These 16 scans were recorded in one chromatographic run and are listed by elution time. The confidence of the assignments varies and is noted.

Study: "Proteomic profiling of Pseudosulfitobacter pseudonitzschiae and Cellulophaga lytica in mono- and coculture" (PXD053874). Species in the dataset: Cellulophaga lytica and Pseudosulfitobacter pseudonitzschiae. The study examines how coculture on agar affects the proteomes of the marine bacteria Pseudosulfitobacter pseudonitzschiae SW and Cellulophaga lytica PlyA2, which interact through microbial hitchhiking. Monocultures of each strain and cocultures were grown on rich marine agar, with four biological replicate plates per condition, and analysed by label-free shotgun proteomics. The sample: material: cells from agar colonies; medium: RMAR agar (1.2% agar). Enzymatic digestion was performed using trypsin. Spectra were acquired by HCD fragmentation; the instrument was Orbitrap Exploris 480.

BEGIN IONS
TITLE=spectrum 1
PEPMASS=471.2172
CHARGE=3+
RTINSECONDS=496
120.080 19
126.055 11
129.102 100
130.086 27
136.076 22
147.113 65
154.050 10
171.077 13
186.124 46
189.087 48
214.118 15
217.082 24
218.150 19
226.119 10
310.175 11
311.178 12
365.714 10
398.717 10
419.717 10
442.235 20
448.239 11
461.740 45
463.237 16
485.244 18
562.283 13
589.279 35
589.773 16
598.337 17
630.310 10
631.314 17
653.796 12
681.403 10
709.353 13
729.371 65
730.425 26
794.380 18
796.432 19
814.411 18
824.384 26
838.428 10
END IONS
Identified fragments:
* 120.080 = F immonium
* 129.102 = y1-H2O
* 130.086 = y1-NH3
* 147.113 = y1
* 189.087 = a2
* 217.082 = b2
* 218.150 = y2
* 448.239 = y4
* 562.283 = y5
* 589.279 = y10-H2O^2
* 589.773 = y10-NH3^2
* 653.796 = y11-H2O^2
* 709.353 = y6
* 824.384 = y7
Plausible peptides:
  SEENKDFNTEAK, probability 0.99
Mods: none | Share of listed intensity explained: 47% | Cleavages seen: 7 of 11 | Precursor neutral mass: 1410.630 Da

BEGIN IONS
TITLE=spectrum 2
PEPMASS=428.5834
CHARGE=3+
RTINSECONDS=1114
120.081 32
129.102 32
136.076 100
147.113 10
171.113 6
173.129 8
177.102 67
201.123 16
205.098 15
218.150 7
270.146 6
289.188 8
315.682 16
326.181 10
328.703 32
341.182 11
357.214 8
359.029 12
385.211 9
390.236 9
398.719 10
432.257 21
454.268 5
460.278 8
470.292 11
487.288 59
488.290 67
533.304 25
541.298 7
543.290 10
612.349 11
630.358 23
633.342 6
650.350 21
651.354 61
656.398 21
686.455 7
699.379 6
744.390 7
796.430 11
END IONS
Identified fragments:
* 315.682 = y6^2
* 357.214 = b3
* 398.719 = y8-H2O^2
* 432.257 = y4
* 533.304 = y5
* 612.349 = y6-H2O
* 630.358 = y6
* 699.379 = y7-H2O
* 796.430 = y8-H2O
Plausible peptides:
  IKDIPSPTGSIR, probability 0.90
Mods: none | Share of listed intensity explained: 16% | Cleavages seen: 4 of 11 | Precursor neutral mass: 1282.728 Da
Apparently also in the isolation window: GFYPTAAK [z=2] - y1 147.113, b2 205.098, y2 218.150, y3 289.188, y4 390.236, y5 487.288, y6 650.350

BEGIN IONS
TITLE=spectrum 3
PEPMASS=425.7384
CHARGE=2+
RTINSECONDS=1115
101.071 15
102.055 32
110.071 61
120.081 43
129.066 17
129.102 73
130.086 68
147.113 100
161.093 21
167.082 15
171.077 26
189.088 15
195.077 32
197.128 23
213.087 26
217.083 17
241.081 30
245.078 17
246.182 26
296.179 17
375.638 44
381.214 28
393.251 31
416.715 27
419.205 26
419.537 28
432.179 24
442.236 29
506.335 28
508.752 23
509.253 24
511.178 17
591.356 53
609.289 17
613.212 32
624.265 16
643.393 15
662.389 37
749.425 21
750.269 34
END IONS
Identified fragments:
* 120.081 = F immonium
* 129.102 = y1-H2O
* 130.086 = y1-NH3
* 147.113 = y1
* 161.093 = a2
* 171.077 = b2-H2O
* 189.088 = b2
* 296.179 = y5^2
* 381.214 = y3
* 591.356 = y5
* 662.389 = y6
* 749.425 = y7
Plausible peptides:
  TSAPIFSK, probability 0.99
Mods: none | Share of listed intensity explained: 41% | Cleavages seen: 5 of 7 | Precursor neutral mass: 849.462 Da

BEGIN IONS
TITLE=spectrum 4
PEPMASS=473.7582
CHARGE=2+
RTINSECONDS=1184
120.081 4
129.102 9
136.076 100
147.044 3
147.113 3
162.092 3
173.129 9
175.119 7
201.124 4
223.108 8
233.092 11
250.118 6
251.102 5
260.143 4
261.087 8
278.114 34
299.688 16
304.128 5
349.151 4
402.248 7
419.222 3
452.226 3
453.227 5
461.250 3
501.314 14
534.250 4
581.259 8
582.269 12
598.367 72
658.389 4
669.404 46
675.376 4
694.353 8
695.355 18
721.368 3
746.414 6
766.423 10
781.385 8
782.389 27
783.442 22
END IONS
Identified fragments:
* 136.076 = Y immonium
* 175.119 = y1
* 250.118 = a2
* 261.087 = b2-NH3
* 278.114 = b2
* 299.688 = y5^2
* 349.151 = b3
* 402.248 = y3
* 501.314 = y4
* 598.367 = y5
* 669.404 = y6
* 766.423 = y7-NH3
* 783.442 = y7
Plausible peptides:
  YNAPVNLR, probability 0.99
Mods: none | Share of listed intensity explained: 65% | Cleavages seen: 6 of 7 | Precursor neutral mass: 945.502 Da

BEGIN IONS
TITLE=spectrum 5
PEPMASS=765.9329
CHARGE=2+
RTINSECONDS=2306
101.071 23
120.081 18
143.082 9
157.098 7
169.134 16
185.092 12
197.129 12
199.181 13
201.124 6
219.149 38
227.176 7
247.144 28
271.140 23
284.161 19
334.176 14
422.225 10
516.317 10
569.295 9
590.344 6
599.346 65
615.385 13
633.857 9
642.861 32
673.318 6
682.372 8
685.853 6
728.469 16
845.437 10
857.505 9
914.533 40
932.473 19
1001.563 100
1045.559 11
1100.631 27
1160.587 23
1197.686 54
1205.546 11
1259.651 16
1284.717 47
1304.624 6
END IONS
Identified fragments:
* 120.081 = F immonium
* 157.098 = int(SP-CO)
* 169.134 = int(PV-CO)
* 185.092 = int(SP)
* 197.129 = int(PV)
* 219.149 = a2
* 247.144 = b2
* 284.161 = int(VSP)
* 334.176 = b3
* 516.317 = y4
* 590.344 = y11-H2O^2
* 599.346 = y11^2
* 615.385 = y5
* 633.857 = y12-H2O^2
* 642.861 = y12^2
* 728.469 = y6
* 857.505 = y7
* 914.533 = y8
* 1001.563 = y9
* 1100.631 = y10
* 1197.686 = y11
* 1284.717 = y12
Plausible peptides:
  FVSPVSGELVEIVR, probability 0.99
Mods: none | Share of listed intensity explained: 73% | Cleavages seen: 9 of 13 | Precursor neutral mass: 1529.851 Da

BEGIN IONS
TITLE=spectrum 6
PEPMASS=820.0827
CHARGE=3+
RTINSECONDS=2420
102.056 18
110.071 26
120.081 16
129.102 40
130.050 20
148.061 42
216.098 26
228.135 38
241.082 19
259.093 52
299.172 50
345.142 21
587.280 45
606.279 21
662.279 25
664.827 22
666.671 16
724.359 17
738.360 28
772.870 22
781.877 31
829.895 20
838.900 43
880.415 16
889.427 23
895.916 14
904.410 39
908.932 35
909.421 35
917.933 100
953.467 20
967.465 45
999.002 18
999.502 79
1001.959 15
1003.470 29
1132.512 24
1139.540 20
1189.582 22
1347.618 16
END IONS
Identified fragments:
* 102.056 = E immonium
* 110.071 = H immonium
* 120.081 = F immonium
* 129.102 = y1-H2O
* 228.135 = b2
* 299.172 = b3
* 999.002 = y18^2
Plausible peptides:
  INAYPNELQQVFDAHGGISAWK, probability 0.60
  anything else, probability 0.40
Precursor neutral mass: 2457.226 Da
Apparently also in the isolation window: KVTMQNLFHDGGFSNTGVSQEVIEHFTEE [z=4] - y1 148.061, y5 662.279, y7 904.410, y8 1003.470, y9 1132.512

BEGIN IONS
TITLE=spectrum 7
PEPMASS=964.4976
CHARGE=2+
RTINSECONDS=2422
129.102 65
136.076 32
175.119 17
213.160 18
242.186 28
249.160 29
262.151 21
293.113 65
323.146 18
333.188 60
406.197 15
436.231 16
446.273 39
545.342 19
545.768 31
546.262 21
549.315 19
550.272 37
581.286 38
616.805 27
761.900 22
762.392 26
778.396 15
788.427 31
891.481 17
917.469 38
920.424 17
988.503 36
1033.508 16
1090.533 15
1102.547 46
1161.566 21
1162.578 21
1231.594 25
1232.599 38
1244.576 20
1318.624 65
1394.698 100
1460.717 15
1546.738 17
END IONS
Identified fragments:
* 136.076 = Y immonium
* 175.119 = y1
* 293.113 = b2
* 406.197 = b3
* 549.315 = y4
* 761.900 = y12^2
* 1394.698 = y11
Plausible peptides:
  YEIKPDEYLLDFNIR, probability 0.90
Mods: none | Share of listed intensity explained: 22% | Cleavages seen: 5 of 14 | Precursor neutral mass: 1926.981 Da
Apparently also in the isolation window: ANHINPDGTLGAALDISENAENEVIASR [z=3] - y2 262.151, b3 323.146, y3 333.188, b4 436.231, y4 446.273, y5 545.342, b5 550.272, y7 788.427, y8 917.469, b9 920.424, y9 988.503, b10 1033.508, b11 1090.533, y10 1102.547, b12 1161.566, y11 1231.594, b13 1232.599, y12 1318.624, b15 1460.717, y14 1546.738

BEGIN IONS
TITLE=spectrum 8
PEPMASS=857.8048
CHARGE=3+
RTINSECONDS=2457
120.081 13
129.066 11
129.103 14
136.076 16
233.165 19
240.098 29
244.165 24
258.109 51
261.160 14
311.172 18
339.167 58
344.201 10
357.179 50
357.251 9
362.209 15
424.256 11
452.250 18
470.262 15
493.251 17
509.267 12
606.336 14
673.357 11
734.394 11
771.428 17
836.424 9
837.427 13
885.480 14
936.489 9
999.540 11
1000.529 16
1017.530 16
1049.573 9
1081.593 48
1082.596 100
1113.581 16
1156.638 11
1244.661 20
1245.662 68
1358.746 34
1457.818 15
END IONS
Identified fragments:
* 120.081 = F immonium
* 129.103 = y1-H2O
* 233.165 = a2
* 244.165 = y2
* 261.160 = b2
* 344.201 = b3-H2O
* 357.251 = y3
* 362.209 = b3
* 771.428 = y7
* 999.540 = y9
* 1113.581 = y10
Plausible peptides:
  LFTLVNGKTSQGVLNDLGEEVLPK, probability 0.90
Mods: none | Share of listed intensity explained: 18% | Cleavages seen: 7 of 23 | Precursor neutral mass: 2570.393 Da
Apparently also in the isolation window: EQVIYPVYIEAYVK [z=2] - b2 258.109, b3 357.179, b4 470.262, y7 885.480, y9 1081.593, y10 1244.661

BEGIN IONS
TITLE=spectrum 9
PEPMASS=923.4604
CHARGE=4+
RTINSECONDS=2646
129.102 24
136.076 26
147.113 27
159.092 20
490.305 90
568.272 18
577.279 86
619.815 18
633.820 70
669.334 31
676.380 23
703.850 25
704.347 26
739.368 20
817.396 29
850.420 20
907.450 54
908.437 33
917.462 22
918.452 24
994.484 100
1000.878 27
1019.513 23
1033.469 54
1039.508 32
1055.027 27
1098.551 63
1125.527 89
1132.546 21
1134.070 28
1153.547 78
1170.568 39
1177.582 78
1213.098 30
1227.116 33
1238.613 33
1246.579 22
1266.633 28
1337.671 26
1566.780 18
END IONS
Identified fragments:
* 129.102 = y1-H2O
* 147.113 = y1
* 159.092 = W immonium
* 490.305 = y4
* 568.272 = b11-H2O^2
* 577.279 = b11^2
* 619.815 = y10^2
* 633.820 = b12^2
* 669.334 = b13^2
* 676.380 = y5
* 703.850 = b14-H2O^2
* 704.347 = b14-NH3^2
* 739.368 = b15-H2O^2
* 850.420 = y6
* 907.450 = y7
* 994.484 = y8
* 1019.513 = y17^2
* 1039.508 = b10
* 1055.027 = y18^2
* 1098.551 = y19^2
* 1125.527 = y9
* 1134.070 = y20^2
* 1153.547 = b11
* 1170.568 = b23^2
* 1177.582 = y21^2
* 1213.098 = y22^2
* 1227.116 = b24^2
* 1238.613 = y10
* 1266.633 = b12
* 1337.671 = b13
* 1566.780 = y13
Plausible peptides:
  SGEVVEHSTLNLASASAEDVKSQLLMSGC[+71.0371]WPFVK, probability 0.90
Precursor neutral mass: 3689.812 Da
Apparently also in the isolation window: SLYDYYMPVYAGVNVDTGAAQWER [z=3] - y7 817.396, y9 1033.469, y10 1132.546, y11 1246.579

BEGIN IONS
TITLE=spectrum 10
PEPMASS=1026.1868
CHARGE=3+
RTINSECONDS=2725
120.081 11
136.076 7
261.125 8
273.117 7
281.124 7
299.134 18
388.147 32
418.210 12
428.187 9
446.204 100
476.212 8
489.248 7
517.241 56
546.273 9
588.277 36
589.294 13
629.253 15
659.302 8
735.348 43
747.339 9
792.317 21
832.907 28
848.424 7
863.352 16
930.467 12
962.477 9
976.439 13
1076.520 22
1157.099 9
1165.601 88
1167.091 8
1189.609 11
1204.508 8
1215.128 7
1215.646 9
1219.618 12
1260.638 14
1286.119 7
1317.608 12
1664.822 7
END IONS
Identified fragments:
* 120.081 = F immonium
* 136.076 = Y immonium
* 281.124 = b3-H2O
* 299.134 = b3
* 546.273 = int(PYWV)
* 747.339 = b6
* 1157.099 = y20-NH3^2
* 1165.601 = y20^2
* 1215.128 = y21^2
Plausible peptides:
  NSPYWVPPIINDELDSFNKDKNPVFK, probability 0.60
  anything else, probability 0.40
Precursor neutral mass: 3075.539 Da

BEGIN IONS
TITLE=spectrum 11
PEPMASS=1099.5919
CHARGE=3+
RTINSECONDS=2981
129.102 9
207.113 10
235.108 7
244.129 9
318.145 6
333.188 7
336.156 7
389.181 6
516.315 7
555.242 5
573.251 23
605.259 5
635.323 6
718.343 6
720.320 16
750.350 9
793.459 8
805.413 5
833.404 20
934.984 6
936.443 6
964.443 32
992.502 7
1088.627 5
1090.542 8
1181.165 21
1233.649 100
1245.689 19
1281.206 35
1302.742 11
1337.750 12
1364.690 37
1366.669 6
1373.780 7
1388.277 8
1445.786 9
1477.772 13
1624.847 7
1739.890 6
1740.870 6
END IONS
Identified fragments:
* 129.102 = y1-H2O
* 207.113 = a2
* 235.108 = b2
* 318.145 = b3-H2O
* 336.156 = b3
* 389.181 = b4-H2O
* 516.315 = y6
* 605.259 = b6-H2O
* 718.343 = b7-H2O
* 1088.627 = y21^2
* 1181.165 = y23^2
* 1245.689 = y24^2
* 1281.206 = y25^2
* 1302.742 = y13
* 1337.750 = y26^2
* 1373.780 = y14
* 1388.277 = y27^2
* 1445.786 = y28^2
Plausible peptides:
  SFTADTLAEGQAFLETLKAPYVLKADGLAAGK, probability 0.90
Mods: none | Share of listed intensity explained: 36% | Cleavages seen: 12 of 31 | Precursor neutral mass: 3295.754 Da

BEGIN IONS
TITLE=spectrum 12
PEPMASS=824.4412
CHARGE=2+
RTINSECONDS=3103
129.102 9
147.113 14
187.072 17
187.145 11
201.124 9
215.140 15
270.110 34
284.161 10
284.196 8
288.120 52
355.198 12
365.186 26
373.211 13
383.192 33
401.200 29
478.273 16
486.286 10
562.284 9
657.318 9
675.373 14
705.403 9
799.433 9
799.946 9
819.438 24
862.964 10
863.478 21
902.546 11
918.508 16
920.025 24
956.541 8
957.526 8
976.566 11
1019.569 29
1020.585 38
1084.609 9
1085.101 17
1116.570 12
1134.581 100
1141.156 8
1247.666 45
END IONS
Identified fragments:
* 129.102 = y1-H2O
* 147.113 = y1
* 187.072 = b2
* 187.145 = int(TL-CO)
* 201.124 = int(TV)
* 215.140 = int(TL)
* 270.110 = b3-H2O
* 288.120 = b3
* 365.186 = y3
* 373.211 = a4
* 383.192 = b4-H2O
* 401.200 = b4
* 478.273 = y4
* 705.403 = y6
* 819.438 = y7
* 918.508 = y8
* 1019.569 = y9
* 1116.570 = y10-H2O
* 1134.581 = y10
* 1247.666 = y11
Plausible peptides:
  GETLIDTVNNILSMK, probability 0.90
Mods: none | Share of listed intensity explained: 67% | Cleavages seen: 11 of 14 | Precursor neutral mass: 1646.868 Da

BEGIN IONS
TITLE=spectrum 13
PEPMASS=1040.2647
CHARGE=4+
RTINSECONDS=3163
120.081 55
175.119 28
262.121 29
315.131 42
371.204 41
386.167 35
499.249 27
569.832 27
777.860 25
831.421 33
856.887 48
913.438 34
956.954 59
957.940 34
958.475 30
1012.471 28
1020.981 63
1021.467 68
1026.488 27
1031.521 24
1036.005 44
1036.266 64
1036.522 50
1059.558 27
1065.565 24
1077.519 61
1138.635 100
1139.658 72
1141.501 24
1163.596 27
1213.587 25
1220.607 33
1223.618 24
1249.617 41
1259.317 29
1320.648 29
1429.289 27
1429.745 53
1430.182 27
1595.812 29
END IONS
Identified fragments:
* 120.081 = F immonium
* 175.119 = y1
* 315.131 = b3
* 386.167 = b4
* 499.249 = b5
* 777.860 = y14^2
* 831.421 = b15^2
* 856.887 = y16^2
* 913.438 = y17^2
* 956.954 = y18^2
* 958.475 = b9
* 1012.471 = y19-NH3^2
* 1020.981 = y19^2
* 1026.488 = y9
* 1036.005 = precursor-NH3^4
* 1059.558 = b19^2
* 1077.519 = y20^2
* 1141.501 = y10
* 1213.587 = b34^3
* 1220.607 = y33^3
* 1223.618 = b22^2
Plausible peptides:
  AQDAITAMRPYSDKLTELLQSLSANLDADSGSKFSEER, probability 0.90
Mods: none | Share of listed intensity explained: 49% | Cleavages seen: 15 of 37 | Precursor neutral mass: 4157.030 Da

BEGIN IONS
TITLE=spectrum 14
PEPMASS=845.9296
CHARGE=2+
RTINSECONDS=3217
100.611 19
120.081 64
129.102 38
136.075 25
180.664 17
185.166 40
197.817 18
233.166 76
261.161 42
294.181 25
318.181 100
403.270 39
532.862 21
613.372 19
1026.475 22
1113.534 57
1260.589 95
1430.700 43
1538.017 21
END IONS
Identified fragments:
* 120.081 = F immonium
* 129.102 = y1-H2O
* 233.166 = a2
* 261.161 = b2
* 294.181 = y2
* 318.181 = b3
* 1026.475 = y8
* 1113.534 = y9
* 1260.589 = y10
* 1430.700 = y12
Plausible peptides:
  FLGIFSNNLDEFFK, probability 0.90
Mods: none | Share of listed intensity explained: 72% | Cleavages seen: 6 of 13 | Precursor neutral mass: 1689.845 Da

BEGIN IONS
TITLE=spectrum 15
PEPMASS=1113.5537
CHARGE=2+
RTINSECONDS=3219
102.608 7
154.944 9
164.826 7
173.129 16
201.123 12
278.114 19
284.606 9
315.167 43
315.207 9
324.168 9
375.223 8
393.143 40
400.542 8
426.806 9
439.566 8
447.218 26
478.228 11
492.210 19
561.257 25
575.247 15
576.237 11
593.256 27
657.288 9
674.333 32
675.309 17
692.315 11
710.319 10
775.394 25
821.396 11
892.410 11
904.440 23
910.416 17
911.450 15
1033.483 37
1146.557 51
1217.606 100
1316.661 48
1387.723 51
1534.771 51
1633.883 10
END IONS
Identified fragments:
* 173.129 = a2
* 201.123 = b2
* 278.114 = int(NY)
* 315.167 = b3
* 447.218 = y4
* 478.228 = b4
* 492.210 = int(NYDV)
* 561.257 = y5
* 575.247 = b5-H2O
* 576.237 = b5-NH3
* 593.256 = b5
* 674.333 = y6
* 675.309 = b6-NH3
* 692.315 = b6
* 775.394 = y7
* 821.396 = b7-H2O
* 892.410 = b8-H2O
* 904.440 = y8
* 910.416 = b8
* 1033.483 = y9
* 1146.557 = y10
* 1217.606 = y11
* 1316.661 = y12
* 1387.723 = y13
* 1534.771 = y14
Plausible peptides:
  SINYDVFAVALEETLNGNEK, probability 0.99
Mods: none | Share of listed intensity explained: 81% | Cleavages seen: 15 of 19 | Precursor neutral mass: 2225.093 Da

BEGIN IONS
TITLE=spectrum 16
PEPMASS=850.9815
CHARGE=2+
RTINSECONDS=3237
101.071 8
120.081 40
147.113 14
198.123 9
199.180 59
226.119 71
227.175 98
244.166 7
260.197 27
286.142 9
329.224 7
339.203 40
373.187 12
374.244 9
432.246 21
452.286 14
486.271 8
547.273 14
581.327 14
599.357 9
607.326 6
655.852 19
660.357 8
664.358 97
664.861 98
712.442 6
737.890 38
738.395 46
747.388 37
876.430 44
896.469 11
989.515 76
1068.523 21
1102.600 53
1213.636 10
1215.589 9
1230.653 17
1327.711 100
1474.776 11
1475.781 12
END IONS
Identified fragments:
* 101.071 = Q immonium
* 120.081 = F immonium
* 147.113 = y1
* 198.123 = int(PQ-CO)
* 199.180 = a2
* 226.119 = int(PQ)
* 227.175 = b2
* 260.197 = y2
* 286.142 = int(IDG)
* 339.203 = int(PQI)
* 373.187 = int(FPQ)
* 374.244 = b3
* 432.246 = y4
* 452.286 = int(PQIL)
* 486.271 = int(LFPQ)
* 547.273 = y5
* 581.327 = int(PQILE)
* 599.357 = b5
* 655.852 = y12-NH3^2
* 660.357 = y6
* 664.358 = y12^2
* 664.861 = y12^2 isotope
* 712.442 = b6
* 737.890 = y13^2
* 738.395 = y13^2 isotope
* 747.388 = y7
* 876.430 = y8
* 989.515 = y9
* 1102.600 = y10
* 1213.636 = y11-NH3
* 1230.653 = y11
* 1327.711 = y12
* 1474.776 = y13
* 1475.781 = y13 isotope
Plausible peptides:
  LLFPQILESIDGDIK, probability 0.99
Mods: none | Share of listed intensity explained: 95% | Cleavages seen: 12 of 14 | Precursor neutral mass: 1699.948 Da